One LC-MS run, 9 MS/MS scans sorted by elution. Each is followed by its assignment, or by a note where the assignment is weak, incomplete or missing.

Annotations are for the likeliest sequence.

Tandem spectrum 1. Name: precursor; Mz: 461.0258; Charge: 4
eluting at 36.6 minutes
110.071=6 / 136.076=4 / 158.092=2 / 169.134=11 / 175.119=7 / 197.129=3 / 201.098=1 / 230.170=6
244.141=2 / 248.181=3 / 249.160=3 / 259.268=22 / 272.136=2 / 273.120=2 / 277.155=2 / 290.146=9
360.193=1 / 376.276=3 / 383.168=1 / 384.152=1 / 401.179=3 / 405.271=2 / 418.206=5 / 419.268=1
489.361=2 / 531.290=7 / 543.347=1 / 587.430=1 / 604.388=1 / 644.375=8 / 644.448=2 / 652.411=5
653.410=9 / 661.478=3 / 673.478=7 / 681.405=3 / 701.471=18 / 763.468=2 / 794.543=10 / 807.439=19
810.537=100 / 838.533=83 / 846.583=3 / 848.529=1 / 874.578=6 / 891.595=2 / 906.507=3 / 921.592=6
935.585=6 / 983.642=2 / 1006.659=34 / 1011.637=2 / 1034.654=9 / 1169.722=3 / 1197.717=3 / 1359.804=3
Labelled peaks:
175.119  y1 +R
290.146  y2 +N[Deamidated]
418.206  y3 +Q
531.290  y4 +I
644.375  y5 +L
807.439  y6 +Y
906.507  y7 +V
587.430  b1 +[TMT6plex]-K[TMT6plex]
644.448  b2 +G
701.471  b3 +G
838.533  b4 +H
935.585  b5 +P
1034.654  b6 +V
1197.717  b7 +Y
158.092  y1-NH3
272.136  y2-H2O
273.120  y2-NH3
401.179  y3-NH3
673.478  a3
810.537  a4
1006.659  a6
1169.722  a7
169.134  internal PV-CO
197.129  internal PV
249.160  internal YL-CO
277.155  internal YL
360.193  internal PVY
110.071  imm. H
136.076  imm. Y
230.170  whole tag
Ranking:
1. [TMT6plex]-K[TMT6plex]GGHPVYLIQN[Deamidated]R - very high, 98%
Molecular formula: C78[13C]8H139N21[15N]2O21 | Share of listed intensity explained: 79% | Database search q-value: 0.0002 | Protein's organism: Bacillus subtilis | Measured neutral mass: 1840.074 Da | Residues the ladder does not order: none

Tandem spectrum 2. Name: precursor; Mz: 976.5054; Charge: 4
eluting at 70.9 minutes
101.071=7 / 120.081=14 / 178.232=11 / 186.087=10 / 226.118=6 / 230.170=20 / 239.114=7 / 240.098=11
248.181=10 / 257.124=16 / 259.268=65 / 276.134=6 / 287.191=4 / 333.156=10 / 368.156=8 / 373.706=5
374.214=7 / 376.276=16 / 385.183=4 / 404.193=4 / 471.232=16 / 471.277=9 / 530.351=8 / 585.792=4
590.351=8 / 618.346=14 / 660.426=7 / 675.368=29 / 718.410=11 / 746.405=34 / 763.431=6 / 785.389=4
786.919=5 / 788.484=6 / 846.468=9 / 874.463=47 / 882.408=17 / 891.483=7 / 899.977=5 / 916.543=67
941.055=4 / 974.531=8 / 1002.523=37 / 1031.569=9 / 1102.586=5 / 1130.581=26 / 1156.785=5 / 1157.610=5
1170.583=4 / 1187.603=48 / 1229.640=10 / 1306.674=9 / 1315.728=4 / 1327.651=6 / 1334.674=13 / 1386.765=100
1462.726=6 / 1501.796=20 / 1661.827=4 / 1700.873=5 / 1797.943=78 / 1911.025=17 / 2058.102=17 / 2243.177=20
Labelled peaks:
376.276  y1 +K[TMT6plex]
660.426  y5
788.484  y7 +GA
916.543  y9 +GA
1031.569  y10 +N[Deamidated]
1315.728  y13 +GAR
1386.765  y14 +A
287.191  b1 +[TMT6plex]-G
471.277  b3 +PS
618.346  b4 +F
675.368  b5 +G
746.405  b6 +A
874.463  b7 +Q
1002.523  b8 +Q
1130.581  b9 +Q
1187.603  b10 +G
1334.674  b11 +F
1462.726  b12 +Q
1661.827  b14 +QA
1170.583  b10-NH3
590.351  a4
718.410  a6
846.468  a7
974.531  a8
1102.586  a9
1306.674  a11
186.087  internal QG
226.118  internal PQ
257.124  internal QQ
276.134  internal FQ
333.156  internal QGF
385.183  internal QQQ
404.193  internal FQQ
101.071  imm. Q
120.081  imm. F
230.170  whole tag
Ranking:
1. [TMT6plex]-GPSFGAQQQGFQQAGQFLPQANAGARN[Deamidated]GAGAGGGLK[TMT6plex] - very high, 98%
Molecular formula: C164[13C]8H266N50[15N]2O52 | Share of listed intensity explained: 62% | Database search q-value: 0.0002 | Protein's organism: Bacillus subtilis | Measured neutral mass: 3901.992 Da | Residues the ladder does not order: P2-S3, Q13-A14, G15-N22, G24-R26, G28-A29, G30-A31, G32-L35

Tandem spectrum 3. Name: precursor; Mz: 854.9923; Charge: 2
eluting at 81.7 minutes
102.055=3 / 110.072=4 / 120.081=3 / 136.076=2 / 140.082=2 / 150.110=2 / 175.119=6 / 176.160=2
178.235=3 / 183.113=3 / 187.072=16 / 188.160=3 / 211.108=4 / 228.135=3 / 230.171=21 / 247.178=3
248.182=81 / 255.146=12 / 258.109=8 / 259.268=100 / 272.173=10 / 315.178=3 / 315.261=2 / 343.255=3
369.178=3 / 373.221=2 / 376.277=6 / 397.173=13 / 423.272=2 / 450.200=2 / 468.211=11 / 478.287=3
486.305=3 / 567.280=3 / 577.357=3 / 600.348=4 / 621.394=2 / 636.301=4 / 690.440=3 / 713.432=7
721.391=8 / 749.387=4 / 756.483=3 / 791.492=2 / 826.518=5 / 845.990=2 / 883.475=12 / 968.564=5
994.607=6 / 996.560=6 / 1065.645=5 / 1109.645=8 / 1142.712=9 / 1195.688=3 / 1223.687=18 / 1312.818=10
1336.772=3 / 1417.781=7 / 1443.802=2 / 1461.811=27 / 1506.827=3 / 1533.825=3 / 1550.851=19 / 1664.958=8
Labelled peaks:
175.119  y1 +R
272.173  y2 +P
373.221  y3 +T
486.305  y4 +L
600.348  y5 +N
713.432  y6 +L
826.518  y7 +I
883.475  b7
996.560  b8 +I
1109.645  b9 +L
1223.687  b10 +N
1336.772  b11 +L
255.146  y2-NH3
994.607  y9-H2O
1065.645  y10-H2O
968.564  a8
1195.688  a10
845.990  p-H2O²⁺
258.109  internal GEA
102.055  imm. E
230.171  whole tag
Ranking:
1. [TMT6plex]-Q[Ammonia-loss]VGEAVSILNLTPR - moderate, 65%
2. other - very low, 35%
Measured neutral mass: 1707.970 Da

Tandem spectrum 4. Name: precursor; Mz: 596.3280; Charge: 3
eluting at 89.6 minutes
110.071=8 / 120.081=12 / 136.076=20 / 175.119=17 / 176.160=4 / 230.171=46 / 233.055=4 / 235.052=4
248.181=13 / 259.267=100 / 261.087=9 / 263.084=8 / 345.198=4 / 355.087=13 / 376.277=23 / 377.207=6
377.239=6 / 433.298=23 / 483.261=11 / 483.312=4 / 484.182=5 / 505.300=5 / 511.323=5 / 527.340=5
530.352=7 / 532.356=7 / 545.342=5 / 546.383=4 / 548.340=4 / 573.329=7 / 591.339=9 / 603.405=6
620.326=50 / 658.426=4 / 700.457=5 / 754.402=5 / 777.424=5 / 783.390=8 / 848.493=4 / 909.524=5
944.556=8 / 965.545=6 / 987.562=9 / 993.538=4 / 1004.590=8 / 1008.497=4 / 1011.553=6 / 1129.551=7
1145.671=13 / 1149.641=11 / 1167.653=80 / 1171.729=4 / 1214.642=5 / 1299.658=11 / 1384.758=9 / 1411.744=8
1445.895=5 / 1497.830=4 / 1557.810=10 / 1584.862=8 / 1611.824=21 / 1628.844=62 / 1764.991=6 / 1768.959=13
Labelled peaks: none
Ranking: unidentified
Measured neutral mass: 1785.962 Da

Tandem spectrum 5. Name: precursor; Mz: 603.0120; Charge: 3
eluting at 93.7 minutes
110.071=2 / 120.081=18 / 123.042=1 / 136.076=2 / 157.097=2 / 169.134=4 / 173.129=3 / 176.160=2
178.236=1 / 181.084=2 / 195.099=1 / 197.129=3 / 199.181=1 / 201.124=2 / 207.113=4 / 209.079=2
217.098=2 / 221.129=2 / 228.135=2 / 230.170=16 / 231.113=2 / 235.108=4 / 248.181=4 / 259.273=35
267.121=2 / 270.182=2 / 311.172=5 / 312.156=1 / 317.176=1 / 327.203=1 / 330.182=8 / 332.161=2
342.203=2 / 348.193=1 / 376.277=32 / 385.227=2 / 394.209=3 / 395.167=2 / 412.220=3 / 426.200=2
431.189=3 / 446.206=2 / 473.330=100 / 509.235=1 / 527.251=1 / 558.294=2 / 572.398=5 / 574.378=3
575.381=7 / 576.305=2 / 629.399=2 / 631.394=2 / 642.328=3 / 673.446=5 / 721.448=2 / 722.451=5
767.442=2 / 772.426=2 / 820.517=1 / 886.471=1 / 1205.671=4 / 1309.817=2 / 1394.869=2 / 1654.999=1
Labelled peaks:
376.277  y1 +K[TMT6plex]
473.330  y2 +P
572.398  y3 +V
673.446  y4 +T
820.517  y5 +F
235.108  b2 +FS
348.193  b3 +I
576.305  b5 +LD
772.426  b7 +PV
886.471  b8 +N
217.098  b2-H2O
330.182  b3-H2O
558.294  b5-H2O
207.113  a2
169.134  internal PV-CO
173.129  internal SI-CO
197.129  internal PV
201.124  internal SI
311.172  internal PVN
312.156  internal DPV
342.203  internal ILD
412.220  internal PVNT
426.200  internal DPVN
120.081  imm. F
230.170  whole tag
Ranking:
1. FSILDPVNTFTVPK[TMT6plex] - very high, 99%
Molecular formula: C83[13C]4H136N17[15N]O23 | Share of listed intensity explained: 66% | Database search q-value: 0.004 | Protein's organism: Bacillus subtilis | Measured neutral mass: 1806.014 Da | Residues the ladder does not order: F1-S2, L4-D5, P6-V7

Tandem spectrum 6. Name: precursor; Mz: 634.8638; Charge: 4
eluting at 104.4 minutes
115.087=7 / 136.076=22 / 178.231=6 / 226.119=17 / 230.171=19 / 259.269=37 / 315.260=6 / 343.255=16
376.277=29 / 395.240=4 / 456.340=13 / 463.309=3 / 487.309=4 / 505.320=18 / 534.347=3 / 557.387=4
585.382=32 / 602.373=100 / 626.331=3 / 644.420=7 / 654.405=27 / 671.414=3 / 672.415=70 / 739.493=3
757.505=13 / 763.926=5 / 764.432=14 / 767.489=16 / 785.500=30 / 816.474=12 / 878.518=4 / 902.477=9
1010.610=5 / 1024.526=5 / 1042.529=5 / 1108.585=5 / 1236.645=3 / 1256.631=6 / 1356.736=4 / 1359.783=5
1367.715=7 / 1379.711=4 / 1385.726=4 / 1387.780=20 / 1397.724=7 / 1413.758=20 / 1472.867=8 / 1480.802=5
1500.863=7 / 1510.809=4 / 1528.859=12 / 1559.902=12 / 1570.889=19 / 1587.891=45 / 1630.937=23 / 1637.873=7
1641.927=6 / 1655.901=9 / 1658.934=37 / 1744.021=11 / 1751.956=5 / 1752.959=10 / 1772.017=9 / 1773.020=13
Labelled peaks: none
Ranking: no reliable match
Measured neutral mass: 2535.426 Da

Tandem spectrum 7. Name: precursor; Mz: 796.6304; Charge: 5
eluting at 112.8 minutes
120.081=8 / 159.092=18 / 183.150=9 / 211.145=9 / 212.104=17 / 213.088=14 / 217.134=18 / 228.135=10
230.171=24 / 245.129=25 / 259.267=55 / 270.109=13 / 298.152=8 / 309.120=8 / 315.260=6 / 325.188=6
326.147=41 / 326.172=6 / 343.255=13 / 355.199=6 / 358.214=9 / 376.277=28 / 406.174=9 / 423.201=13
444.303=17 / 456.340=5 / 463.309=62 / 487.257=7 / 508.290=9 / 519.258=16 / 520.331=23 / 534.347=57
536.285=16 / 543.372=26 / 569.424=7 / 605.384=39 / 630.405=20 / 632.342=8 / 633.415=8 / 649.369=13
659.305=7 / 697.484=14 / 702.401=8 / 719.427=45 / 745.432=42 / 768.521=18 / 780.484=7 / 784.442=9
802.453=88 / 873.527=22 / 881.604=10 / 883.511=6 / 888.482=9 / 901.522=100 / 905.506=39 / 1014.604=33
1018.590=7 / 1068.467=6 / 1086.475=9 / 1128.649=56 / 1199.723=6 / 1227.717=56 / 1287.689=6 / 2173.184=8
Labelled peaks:
376.277  y1 +K[TMT6plex]
463.309  y2 +S
534.347  y3 +A
605.384  y4 +A
719.427  y5 +N
905.506  y6 +W
1018.590  y7 +I
1287.689  y10 +GPD
343.255  b1 +[TMT6plex]-I
444.303  b2 +T
543.372  b3 +V
630.405  b4 +S
745.432  b5 +N[Deamidated]
802.453  b6 +G
901.522  b7 +V
1014.604  b8 +L
1128.649  b9 +N
1227.717  b10 +V
702.401  y5-NH3
888.482  y6-NH3
784.442  b6-H2O
883.511  b7-H2O
315.260  a1
873.527  a7
1199.723  a10
183.150  internal PI-CO
211.145  internal PI
212.104  internal PN
213.088  internal PD
217.134  internal PF-CO
228.135  internal LN
245.129  internal PF
270.109  internal GPD
325.188  internal NPI
326.147  internal PNN
326.172  internal PDI
358.214  internal IPF
423.201  internal PNNP
487.257  internal PFIE
536.285  internal PNNPI
649.369  internal PNNPII
659.305  internal PFIEGD
120.081  imm. F
159.092  imm. W
230.171  whole tag
Ranking:
1. [TMT6plex]-ITVSN[Deamidated]GVLNVPNNPIIPFIEGDGTGPDIWNAASK[TMT6plex] - very high, 99%
Molecular formula: C174[13C]8H286N42[15N]2O55 | Share of listed intensity explained: 82% | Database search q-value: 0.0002 | Protein's organism: Bacillus subtilis | Measured neutral mass: 3978.116 Da | Residues the ladder does not order: P11-T24, G25-D27

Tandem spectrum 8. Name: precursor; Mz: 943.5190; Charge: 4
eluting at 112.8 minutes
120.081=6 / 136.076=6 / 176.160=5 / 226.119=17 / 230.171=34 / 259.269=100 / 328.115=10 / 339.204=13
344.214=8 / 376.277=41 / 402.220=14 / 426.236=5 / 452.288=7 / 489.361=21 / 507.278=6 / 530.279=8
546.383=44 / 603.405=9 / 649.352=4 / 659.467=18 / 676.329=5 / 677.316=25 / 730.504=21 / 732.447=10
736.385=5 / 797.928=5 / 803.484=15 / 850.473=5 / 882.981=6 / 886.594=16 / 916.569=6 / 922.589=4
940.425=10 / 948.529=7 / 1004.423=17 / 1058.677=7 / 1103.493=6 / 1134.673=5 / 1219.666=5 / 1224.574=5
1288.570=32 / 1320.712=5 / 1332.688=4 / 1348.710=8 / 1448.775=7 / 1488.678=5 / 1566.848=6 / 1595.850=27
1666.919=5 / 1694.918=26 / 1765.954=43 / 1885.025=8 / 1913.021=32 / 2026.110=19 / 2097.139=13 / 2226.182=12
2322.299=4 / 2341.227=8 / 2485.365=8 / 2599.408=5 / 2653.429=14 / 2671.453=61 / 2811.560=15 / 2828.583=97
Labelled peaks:
376.277  y1 +K[TMT6plex]
489.361  y2 +L
546.383  y3 +G
659.467  y4 +L
730.504  y5 +A
886.594  y7 +GV
1058.677  y9 +TA
402.220  b2 +[TMT6plex]-GN[Deamidated]
530.279  b3 +Q
677.316  b4 +M[Oxidation]
1004.423  b7 +PDD
1103.493  b8 +V
1288.570  b10 +NA
1488.678  b12 +LS
940.425  b7-CH4SO
1224.574  b10-CH4SO
328.115  internal PDD
339.204  internal PQI
426.236  internal LSPQ
452.288  internal PQII
136.076  imm. Y
230.171  whole tag
Ranking:
1. [TMT6plex]-GN[Deamidated]QM[Oxidation]PDDVNALSPQIIIGAQYIQTAGVALGLK[TMT6plex] - low, 45%
2. [TMT6plex]-GN[Deamidated]QM[Oxidation]PDDVNALSPQIIIGAQYIQTAGVALGIK[TMT6plex] - low, 45%
Leucine and isoleucine cannot be told apart here.
Measured neutral mass: 3770.047 Da

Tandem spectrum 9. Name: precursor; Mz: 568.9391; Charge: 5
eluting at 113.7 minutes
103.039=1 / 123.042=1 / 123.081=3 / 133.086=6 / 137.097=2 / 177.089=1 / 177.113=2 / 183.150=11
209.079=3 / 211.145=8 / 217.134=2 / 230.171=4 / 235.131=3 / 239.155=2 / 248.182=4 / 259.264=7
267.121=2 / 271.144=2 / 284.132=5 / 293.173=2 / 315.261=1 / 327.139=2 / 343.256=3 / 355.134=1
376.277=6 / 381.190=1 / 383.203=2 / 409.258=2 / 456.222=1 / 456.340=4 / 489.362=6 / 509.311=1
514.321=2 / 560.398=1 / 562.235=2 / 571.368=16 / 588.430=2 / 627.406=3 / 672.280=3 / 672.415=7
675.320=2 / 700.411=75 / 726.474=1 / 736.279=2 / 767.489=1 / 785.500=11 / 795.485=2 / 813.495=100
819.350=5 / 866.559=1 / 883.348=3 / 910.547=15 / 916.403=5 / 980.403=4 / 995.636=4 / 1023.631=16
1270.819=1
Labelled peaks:
376.277  y1 +K[TMT6plex]
489.362  y2 +I
560.398  y3 +A
514.321  b3 +[TMT6plex]-GVQ
627.406  b4 +L
726.474  b5 +V
230.171  whole tag
Ranking:
1. [TMT6plex]-GVQLVLDAVLDYLPAPTDVAAIK[TMT6plex] with an M+1 precursor - moderate, 75%
2. other - very low, 25%
Measured neutral mass: 2839.659 Da (M+1 peak)

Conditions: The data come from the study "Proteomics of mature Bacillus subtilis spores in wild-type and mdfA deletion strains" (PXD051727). Sample from Bacillus subtilis PY79. Experimental condition: strain: PY79; material: mature spores; extract: high pH reversed-phase peptide fraction; fraction: 6. Protease: trypsin. The experiment used Orbitrap Fusion as its mass spectrometer.